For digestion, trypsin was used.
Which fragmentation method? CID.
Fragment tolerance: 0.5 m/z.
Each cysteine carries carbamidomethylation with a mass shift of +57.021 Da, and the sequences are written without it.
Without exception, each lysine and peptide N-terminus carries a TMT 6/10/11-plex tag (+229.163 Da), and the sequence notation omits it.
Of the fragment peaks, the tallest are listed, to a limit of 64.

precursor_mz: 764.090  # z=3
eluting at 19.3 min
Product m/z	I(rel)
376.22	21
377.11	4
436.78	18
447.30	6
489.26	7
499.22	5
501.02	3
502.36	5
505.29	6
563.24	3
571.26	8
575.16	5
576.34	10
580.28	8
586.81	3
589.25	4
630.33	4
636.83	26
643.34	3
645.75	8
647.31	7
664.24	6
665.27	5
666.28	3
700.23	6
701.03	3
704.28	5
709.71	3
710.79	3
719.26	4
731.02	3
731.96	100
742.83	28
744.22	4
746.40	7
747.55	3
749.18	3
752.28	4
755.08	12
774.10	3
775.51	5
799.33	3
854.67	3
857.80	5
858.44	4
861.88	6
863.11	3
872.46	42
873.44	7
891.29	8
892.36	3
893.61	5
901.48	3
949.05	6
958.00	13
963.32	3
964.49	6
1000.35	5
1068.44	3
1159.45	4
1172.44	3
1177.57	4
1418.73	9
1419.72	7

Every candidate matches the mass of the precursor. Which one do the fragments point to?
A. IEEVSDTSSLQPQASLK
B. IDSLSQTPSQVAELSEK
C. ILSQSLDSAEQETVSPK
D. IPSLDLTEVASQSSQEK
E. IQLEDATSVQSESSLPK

Answer: A (IEEVSDTSSLQPQASLK). How many b and y ions match? 13 for A, 5 for B, 3 for C, 3 for D and 6 for E.

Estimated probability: 99%
Ion assignments:
| m/z | ion |
|---|---|
| 376.22 | y1 |
| 377.11 | y1 13C |
| 436.78 | y6++ |
| 489.26 | y2 |
| 576.34 | y3 |
| 589.25 | b9++ |
| 630.33 | y4-NH3 |
| 636.83 | b10-H2O++ |
| 645.75 | b10++ |
| 647.31 | y4 |
| 752.28 | y12++ |
| 775.51 | y5 |
| 872.46 | y6 |
| 873.44 | y6 13C |
| 958.00 | b16++ |
| 1159.45 | b9-H2O |
| 1177.57 | b9 |
| 1418.73 | b11 |
| 1419.72 | b11 13C |